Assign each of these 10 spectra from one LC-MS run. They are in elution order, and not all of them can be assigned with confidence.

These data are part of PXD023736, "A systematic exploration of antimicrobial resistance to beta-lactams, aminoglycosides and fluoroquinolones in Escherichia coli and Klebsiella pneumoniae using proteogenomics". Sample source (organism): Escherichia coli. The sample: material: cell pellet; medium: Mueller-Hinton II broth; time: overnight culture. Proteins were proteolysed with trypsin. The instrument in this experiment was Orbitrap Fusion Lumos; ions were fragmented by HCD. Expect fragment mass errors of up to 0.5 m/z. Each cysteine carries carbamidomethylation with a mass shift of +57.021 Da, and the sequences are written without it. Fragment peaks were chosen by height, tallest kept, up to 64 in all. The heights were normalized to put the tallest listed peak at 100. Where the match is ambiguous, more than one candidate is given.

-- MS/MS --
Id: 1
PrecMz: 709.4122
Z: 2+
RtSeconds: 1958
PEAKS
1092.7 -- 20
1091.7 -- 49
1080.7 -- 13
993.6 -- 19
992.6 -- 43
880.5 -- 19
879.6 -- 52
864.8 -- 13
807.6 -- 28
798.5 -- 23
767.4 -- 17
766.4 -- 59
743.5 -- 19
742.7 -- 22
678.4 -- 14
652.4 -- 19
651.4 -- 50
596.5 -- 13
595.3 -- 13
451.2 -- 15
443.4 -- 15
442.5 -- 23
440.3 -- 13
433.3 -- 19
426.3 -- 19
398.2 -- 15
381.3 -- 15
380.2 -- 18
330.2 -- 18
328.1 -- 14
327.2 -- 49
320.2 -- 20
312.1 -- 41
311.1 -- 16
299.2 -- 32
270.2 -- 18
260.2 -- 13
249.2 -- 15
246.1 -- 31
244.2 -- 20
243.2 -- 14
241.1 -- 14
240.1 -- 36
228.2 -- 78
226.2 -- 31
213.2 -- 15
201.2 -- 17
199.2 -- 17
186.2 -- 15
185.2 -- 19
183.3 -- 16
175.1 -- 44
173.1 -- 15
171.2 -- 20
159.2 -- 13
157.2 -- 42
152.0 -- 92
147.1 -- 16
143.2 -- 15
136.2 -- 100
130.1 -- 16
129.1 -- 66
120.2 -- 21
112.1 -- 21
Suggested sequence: GVAVVIIN(deam)SNFKR, 80%; or GVAVVIINSN(deam)FKR, 5%
Localization is not certain.
Observed mass: 1416.810 Da
Fragment ions for the first candidate: 175.1 [y1 +R]; 651.4 [y5]; 766.4 [y6 +N(deam)]; 879.6 [y7 +I]; 440.3 [y7 2+]; 992.6 [y8 +I]; 1091.7 [y9 +V]; 157.2 [b2 +GV]; 228.2 [b3 +A]; 327.2 [b4 +V]; 426.3 [b5 +V]; 433.3 [y3-NH3]; 129.1 [a2]; 299.2 [a4]; 398.2 [a5]; 120.2 [Imm-F]; 652.4 [y5 isotope]; 767.4 [y6 isotope]; 880.5 [y7 isotope]; 993.6 [y8 isotope]; 1092.7 [y9 isotope]

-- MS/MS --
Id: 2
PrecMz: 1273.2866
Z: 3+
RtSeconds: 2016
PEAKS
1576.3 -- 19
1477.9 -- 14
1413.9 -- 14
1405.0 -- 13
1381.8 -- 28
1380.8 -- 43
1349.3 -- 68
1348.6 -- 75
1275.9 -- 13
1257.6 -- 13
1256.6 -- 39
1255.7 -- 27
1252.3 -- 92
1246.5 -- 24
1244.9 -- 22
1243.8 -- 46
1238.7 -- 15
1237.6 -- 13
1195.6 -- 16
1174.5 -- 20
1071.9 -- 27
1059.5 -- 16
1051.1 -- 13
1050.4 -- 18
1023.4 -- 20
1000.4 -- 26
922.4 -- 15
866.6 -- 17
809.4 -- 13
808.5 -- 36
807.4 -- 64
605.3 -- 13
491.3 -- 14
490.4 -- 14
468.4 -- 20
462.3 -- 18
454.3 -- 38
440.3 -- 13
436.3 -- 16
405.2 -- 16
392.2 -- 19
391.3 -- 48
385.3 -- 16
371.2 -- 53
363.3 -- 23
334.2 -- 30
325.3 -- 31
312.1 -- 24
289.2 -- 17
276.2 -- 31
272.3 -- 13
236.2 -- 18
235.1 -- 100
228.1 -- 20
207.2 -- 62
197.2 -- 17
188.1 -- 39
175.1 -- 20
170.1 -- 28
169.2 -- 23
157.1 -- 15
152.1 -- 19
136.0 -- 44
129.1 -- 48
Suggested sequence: AYVGVDPVKEPIPVRPTAHYTM(ox)GGIETDQNCETR at M+1, 35%
Observed mass: 3816.838 Da (M+1 peak)
Fragment ions: 175.1 [y1 +R]; 276.2 [y2 +T]; 405.2 [y3 +E]; 807.4 [y6 +QNC]; 922.4 [y7 +D]; 1023.4 [y8 +T]; 1050.4 [y18 2+]; 1071.9 [y28 3+]; 235.1 [b2 +AY]; 334.2 [b3 +V]; 391.3 [b4 +G]; 490.4 [b5 +V]; 605.3 [b6 +D]; 157.1 [y1-H2O]; 207.2 [a2]; 363.3 [a4]; 1000.4 [y17 2+ or y26-H2O 3+]; 136.0 [Imm-Y]; 808.5 [y6 isotope]

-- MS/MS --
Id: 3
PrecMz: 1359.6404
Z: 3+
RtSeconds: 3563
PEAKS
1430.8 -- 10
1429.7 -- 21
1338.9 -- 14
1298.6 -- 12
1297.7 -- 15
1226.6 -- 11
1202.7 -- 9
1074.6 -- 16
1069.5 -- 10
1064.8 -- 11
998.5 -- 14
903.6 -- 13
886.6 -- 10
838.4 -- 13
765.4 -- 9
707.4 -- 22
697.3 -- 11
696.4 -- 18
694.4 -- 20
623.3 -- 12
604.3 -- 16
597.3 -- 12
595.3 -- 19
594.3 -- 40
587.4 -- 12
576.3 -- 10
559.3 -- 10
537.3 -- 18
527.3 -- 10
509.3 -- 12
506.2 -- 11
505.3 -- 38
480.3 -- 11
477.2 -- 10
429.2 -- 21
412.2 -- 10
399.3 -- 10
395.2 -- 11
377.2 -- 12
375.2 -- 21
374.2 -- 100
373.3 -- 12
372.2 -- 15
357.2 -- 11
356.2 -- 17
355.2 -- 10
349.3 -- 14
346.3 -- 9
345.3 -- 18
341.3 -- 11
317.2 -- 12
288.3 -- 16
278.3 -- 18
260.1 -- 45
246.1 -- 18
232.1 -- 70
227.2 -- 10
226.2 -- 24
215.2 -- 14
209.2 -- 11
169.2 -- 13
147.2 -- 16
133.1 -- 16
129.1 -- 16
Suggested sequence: CVNMVADLWHAPAPKNGQAVGTNTIGSSEACMLGGMAMK at M+2, 75%; or CVNMVADLWHAPAPKN(deam)GQAVGTNTIGSSEACMLGGMAMK at M+1, 20%
Either deamidation, or the instrument picked a heavier isotope.
Observed mass: 4075.899 Da (M+2 peak)
Fragment ions for the first candidate: 147.2 [y1 +K]; 278.3 [y2 +M]; 349.3 [y3 +A]; 480.3 [y4 +M]; 537.3 [y5 +G]; 594.3 [y6 +G]; 707.4 [y7 +L]; 838.4 [y8 +M]; 998.5 [y9 +C]; 1069.5 [y10 +A]; 1429.7 [y14]; 260.1 [b2 +CV]; 374.2 [b3 +N]; 505.3 [b4 +M]; 604.3 [b5 +V]; 1226.6 [b10]; 1297.7 [b11 +A]; 129.1 [y1-H2O]; 356.2 [b3-H2O]; 133.1 [a1]; 232.1 [a2]; 477.2 [a4]; 576.3 [y6-H2O or a5]; 375.2 [b3 isotope]; 506.2 [b4 isotope]; 595.3 [y6 isotope]; 1298.6 [b11 isotope]; 1430.8 [y14 isotope]

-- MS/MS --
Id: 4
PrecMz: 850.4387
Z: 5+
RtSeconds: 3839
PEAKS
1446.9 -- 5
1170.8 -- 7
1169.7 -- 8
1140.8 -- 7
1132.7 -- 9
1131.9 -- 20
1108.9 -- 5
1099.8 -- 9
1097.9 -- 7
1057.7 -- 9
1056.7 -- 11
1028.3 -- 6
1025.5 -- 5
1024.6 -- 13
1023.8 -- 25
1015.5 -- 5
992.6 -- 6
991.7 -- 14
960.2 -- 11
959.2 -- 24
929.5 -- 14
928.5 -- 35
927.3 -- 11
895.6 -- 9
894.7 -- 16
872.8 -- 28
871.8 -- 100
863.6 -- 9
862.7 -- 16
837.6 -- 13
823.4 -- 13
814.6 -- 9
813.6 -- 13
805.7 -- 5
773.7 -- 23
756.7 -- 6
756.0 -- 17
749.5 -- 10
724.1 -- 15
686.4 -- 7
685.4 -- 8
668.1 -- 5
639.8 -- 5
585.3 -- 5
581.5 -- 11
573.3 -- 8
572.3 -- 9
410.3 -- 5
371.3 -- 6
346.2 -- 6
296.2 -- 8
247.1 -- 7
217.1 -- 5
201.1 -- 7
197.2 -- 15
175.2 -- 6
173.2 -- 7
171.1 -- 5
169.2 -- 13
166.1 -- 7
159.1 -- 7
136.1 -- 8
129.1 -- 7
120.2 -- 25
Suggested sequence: VM(ox)VTSHLGRPTEGEYN(deam)EEFSLLPVVNYLKDKLSNPVR, 50%; or VM(ox)VTSHLGRPTEGEYNEEFSLLPVVNYLKDKLSN(deam)PVR, 20%; or VM(ox)VTSHLGRPTEGEYNEEFSLLPVVN(deam)YLKDKLSNPVR, 5%; or VM(ox)VTSHLGRPTEGEYNEEFSLLPVVNYLKDKLSNPVR at M+1, 5%
Observed mass: 4247.157 Da
Fragment ions for the first candidate: 175.2 [y1 +R]; 371.3 [y3 +PV]; 572.3 [y5 +SN]; 685.4 [y6 +L]; 813.6 [y7 +K]; 928.5 [y8 +D]; 1056.7 [y9 +K]; 1169.7 [y10 +L]; 1446.9 [y12 +NY]; 724.1 [y12 2+]; 773.7 [y13 2+ +V]; 871.8 [y15 2+ +PV]; 1028.3 [y18 2+ +SLL]; 247.1 [b2 +VM(ox)]; 346.2 [b3 +V]; 756.0 [b14 2+]; 837.6 [b15 2+ +Y]; 1023.8 [b18 2+ +N(deam)EE]; 1097.9 [b19 2+ +F]; 823.4 [b8-H2O or y14 2+]; 120.2 [Imm-F]; 136.1 [Imm-Y]; 814.6 [y7 isotope]; 929.5 [y8 isotope]; 1057.7 [y9 isotope]; 1170.8 [y10 isotope]

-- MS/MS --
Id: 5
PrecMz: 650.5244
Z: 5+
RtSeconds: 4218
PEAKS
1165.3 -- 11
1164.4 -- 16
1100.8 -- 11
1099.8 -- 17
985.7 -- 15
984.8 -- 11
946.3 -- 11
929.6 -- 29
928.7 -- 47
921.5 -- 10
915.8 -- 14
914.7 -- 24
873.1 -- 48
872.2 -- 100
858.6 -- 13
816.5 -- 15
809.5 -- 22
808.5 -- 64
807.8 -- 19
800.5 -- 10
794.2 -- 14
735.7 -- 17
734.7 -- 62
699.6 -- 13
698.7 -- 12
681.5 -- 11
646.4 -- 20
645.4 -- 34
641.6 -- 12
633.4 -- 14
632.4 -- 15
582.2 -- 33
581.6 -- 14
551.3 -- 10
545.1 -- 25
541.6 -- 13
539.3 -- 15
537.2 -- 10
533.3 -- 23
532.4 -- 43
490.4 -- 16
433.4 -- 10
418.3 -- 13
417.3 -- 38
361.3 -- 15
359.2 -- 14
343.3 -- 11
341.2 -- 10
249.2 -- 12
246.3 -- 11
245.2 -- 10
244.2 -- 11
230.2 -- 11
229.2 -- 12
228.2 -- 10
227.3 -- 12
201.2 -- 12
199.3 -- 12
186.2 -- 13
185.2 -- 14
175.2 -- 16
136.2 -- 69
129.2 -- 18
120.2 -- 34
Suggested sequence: RFPLHEMRDDVAFQIINDELYLDGNAR at M+1, 60%; or RFPLHEMRDDVAFQIIN(deam)DELYLDGNAR, 20%; or RFPLHEMRDDVAFQ(deam)IINDELYLDGNAR, 5%
Observed mass: 3247.586 Da (M+1 peak)
Fragment ions for the first candidate: 175.2 [y1 +R]; 246.3 [y2 +A]; 417.3 [y4 +GN]; 532.4 [y5 +D]; 645.4 [y6 +L]; 808.5 [y7 +Y]; 921.5 [y8 +L]; 201.2 [b3 2+ +RFP]; 734.7 [b12 2+]; 872.2 [b14 2+ +FQ]; 928.7 [b15 2+ +I]; 1099.8 [b18 2+ +IND]; 1164.4 [b19 2+ +E]; 229.2 [y2-NH3]; 343.3 [y3-NH3]; 129.2 [a1]; 120.2 [Imm-F]; 136.2 [Imm-Y]; 418.3 [y4 isotope]; 809.5 [y7 isotope]

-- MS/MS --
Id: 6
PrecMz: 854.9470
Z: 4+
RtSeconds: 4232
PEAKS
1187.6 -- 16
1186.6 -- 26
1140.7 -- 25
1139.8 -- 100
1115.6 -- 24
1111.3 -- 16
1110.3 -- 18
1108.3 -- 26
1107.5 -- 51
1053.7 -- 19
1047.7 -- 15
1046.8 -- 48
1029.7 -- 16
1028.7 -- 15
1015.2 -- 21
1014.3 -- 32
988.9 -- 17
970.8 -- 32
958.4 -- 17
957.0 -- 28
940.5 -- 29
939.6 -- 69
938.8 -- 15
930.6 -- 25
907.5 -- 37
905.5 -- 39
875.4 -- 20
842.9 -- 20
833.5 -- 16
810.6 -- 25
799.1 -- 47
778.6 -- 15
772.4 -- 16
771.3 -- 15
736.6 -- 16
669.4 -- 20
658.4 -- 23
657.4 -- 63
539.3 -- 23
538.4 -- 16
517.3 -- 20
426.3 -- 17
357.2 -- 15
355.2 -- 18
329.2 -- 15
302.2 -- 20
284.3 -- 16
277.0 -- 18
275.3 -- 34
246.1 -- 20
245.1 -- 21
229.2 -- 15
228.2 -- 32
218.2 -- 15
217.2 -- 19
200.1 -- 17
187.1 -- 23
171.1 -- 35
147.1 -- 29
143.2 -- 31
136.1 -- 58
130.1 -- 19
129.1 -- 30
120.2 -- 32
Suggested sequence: IMTPEQALSAGVDYMVIGRPVTQSVDPAQTLK at M+1, 75%; or IMTPEQALAAGVDYM(ox)VIGR(cit)PVTQSVDPAQTLK, 10%; or IM(ox)TPEQALAAGVDYMVIGRPVTQSVDPAQTLK at M+1, 5%
Observed mass: 3415.759 Da (M+1 peak)
Fragment ions for the first candidate: 147.1 [y1 +K]; 657.4 [y6]; 772.4 [y7 +D]; 958.4 [y9 +SV]; 799.1 [y15 2+]; 905.5 [y17 2+ +VI]; 970.8 [y18 2+ +M]; 245.1 [b2 +IM]; 771.3 [b7]; 129.1 [y1-H2O]; 217.2 [a2]; 136.1 [Imm-Y]; 658.4 [y6 isotope]

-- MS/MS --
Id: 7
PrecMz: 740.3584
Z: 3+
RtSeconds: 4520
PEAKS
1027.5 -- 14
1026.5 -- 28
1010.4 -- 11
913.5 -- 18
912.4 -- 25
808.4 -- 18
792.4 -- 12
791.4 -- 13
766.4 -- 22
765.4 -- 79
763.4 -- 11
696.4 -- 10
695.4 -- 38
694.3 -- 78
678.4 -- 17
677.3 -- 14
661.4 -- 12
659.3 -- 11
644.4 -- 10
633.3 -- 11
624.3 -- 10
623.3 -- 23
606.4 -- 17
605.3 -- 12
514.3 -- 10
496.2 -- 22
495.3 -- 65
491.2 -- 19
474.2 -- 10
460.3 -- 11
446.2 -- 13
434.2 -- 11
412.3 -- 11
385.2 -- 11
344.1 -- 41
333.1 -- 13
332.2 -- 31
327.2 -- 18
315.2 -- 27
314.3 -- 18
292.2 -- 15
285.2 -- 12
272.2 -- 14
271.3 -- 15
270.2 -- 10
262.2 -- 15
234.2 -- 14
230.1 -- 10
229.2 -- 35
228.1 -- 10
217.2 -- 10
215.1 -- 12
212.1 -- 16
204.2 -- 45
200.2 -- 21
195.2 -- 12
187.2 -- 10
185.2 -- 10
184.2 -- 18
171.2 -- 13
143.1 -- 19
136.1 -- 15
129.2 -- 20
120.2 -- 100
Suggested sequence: NNDFFGLVDGLNFAAQYQGK at M+1, 85%; or NNDFFGLVDGLN(deam)FAAQYQGK, 5%
Either deamidation, or the instrument picked a heavier isotope.
Bonds covered: 12 of 19
Observed mass: 2218.053 Da (M+1 peak)
Stretches of unproven order: F5-L7, V8-L11, G19-K20
Fragment ions for the first candidate: 204.2 [y2 +GK]; 332.2 [y3 +Q]; 495.3 [y4 +Y]; 623.3 [y5 +Q]; 694.3 [y6 +A]; 765.4 [y7 +A]; 912.4 [y8 +F]; 1026.5 [y9 +N]; 229.2 [b2 +NN]; 344.1 [b3 +D]; 491.2 [b4 +F]; 808.4 [b7 +FGL]; 129.2 [y1-H2O]; 187.2 [y2-NH3]; 315.2 [y3-NH3]; 605.3 [y5-H2O]; 212.1 [b2-NH3]; 474.2 [b4-NH3]; 677.3 [b6-H2O or y6-NH3]; 120.2 [Imm-F]; 136.1 [Imm-Y]; 496.2 [y4 isotope]; 624.3 [y5 isotope]; 766.4 [y7 isotope]; 913.5 [y8 isotope]; 1027.5 [y9 isotope]

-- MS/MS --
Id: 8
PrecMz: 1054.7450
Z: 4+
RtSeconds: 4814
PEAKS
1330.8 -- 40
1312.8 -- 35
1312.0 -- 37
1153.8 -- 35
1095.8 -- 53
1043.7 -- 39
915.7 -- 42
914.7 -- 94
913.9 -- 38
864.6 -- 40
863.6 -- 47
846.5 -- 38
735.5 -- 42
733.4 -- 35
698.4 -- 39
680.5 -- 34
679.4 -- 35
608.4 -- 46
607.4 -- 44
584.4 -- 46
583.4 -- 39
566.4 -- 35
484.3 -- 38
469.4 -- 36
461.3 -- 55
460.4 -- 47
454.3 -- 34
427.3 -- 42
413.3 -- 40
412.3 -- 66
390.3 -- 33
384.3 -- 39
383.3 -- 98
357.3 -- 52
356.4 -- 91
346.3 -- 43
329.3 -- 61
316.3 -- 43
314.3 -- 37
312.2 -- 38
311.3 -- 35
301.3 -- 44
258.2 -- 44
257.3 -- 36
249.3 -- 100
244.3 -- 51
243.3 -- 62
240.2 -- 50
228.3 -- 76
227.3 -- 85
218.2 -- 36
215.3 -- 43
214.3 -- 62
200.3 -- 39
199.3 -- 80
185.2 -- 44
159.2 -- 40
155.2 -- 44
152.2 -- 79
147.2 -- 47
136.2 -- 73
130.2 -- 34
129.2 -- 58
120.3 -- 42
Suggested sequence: TM(ox)YATLEEAIDAAREEFLADNPGIDAEDANVQQFNAQK at M+1, 55%
Observed mass: 4214.951 Da (M+1 peak)
Fragment ions: 147.2 [y1 +K]; 346.3 [y3 +AQ]; 460.4 [y4 +N]; 607.4 [y5 +F]; 735.5 [y6 +Q]; 863.6 [y7 +Q]; 249.3 [b2 +TM(ox)]; 412.3 [b3 +Y]; 584.4 [b5 +AT]; 129.2 [y1-H2O]; 257.3 [y2-H2O]; 566.4 [b5-H2O]; 120.3 [Imm-F]; 136.2 [Imm-Y]

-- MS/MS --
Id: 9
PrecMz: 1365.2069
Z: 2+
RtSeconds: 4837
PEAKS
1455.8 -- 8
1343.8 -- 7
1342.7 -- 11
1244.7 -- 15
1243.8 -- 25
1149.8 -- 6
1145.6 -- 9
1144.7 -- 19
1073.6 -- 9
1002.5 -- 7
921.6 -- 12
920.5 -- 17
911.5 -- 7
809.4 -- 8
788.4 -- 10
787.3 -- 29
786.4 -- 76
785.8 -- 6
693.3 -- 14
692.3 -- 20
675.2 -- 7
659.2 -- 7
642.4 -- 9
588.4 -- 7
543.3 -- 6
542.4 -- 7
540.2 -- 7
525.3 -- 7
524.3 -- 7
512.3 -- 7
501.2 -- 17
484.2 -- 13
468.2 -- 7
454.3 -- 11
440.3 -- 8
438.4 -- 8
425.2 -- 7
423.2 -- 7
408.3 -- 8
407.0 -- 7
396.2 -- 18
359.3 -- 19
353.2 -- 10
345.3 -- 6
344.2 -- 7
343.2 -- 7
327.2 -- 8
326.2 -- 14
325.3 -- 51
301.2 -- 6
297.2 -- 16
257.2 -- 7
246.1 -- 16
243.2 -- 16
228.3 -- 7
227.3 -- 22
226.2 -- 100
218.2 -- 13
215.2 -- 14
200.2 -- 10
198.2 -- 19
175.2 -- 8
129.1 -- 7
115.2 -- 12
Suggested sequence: EIPQVAGSLEEALNELDLDREFLK at M+1, 40%
Observed mass: 2728.399 Da (M+1 peak)
Fragment ions: 407.0 [y3 +FLK]; 692.3 [y5 +RE]; 920.5 [y7 +LD]; 1243.8 [y22 2+]; 243.2 [b2 +EI]; 468.2 [b4 +PQ]; 129.1 [y1-H2O]; 215.2 [a2]; 440.3 [a4]; 921.6 [y7 isotope]

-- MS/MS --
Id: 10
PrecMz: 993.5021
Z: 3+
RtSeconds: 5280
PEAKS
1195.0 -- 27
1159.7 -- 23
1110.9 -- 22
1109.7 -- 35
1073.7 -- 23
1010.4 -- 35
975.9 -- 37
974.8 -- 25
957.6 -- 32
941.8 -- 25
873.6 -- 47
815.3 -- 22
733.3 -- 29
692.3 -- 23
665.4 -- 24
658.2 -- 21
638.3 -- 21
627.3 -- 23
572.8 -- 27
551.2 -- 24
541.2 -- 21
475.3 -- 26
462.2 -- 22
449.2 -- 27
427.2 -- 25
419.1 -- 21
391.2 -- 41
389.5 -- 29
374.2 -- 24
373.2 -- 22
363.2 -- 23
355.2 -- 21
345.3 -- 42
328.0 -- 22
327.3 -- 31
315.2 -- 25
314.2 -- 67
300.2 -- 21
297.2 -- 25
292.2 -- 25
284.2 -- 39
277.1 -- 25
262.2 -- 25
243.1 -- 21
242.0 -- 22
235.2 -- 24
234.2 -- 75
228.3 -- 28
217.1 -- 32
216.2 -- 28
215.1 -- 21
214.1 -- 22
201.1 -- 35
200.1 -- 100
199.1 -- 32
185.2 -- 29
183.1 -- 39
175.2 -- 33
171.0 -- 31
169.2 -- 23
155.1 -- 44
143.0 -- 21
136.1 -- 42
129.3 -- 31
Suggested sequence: AQNFEAVAQYQFDFGLRPSVAYLQSK at M+1, 75%; or AQN(deam)FEAVAQYQFDFGLRPSVAYLQSK, 10%
Observed mass: 2977.484 Da (M+1 peak)
Fragment ions for the first candidate: 234.2 [y2 +SK]; 475.3 [y4 +LQ]; 638.3 [y5 +Y]; 355.2 [y6 2+ +A]; 733.3 [y13 2+]; 1010.4 [y17 2+]; 1109.7 [y19 2+ +AQ]; 1195.0 [y21 2+ +AV]; 200.1 [b2 +AQ]; 314.2 [b3 +N]; 129.3 [y1-H2O]; 216.2 [y2-H2O]; 183.1 [b2-NH3]; 297.2 [b3-NH3]; 136.1 [Imm-Y]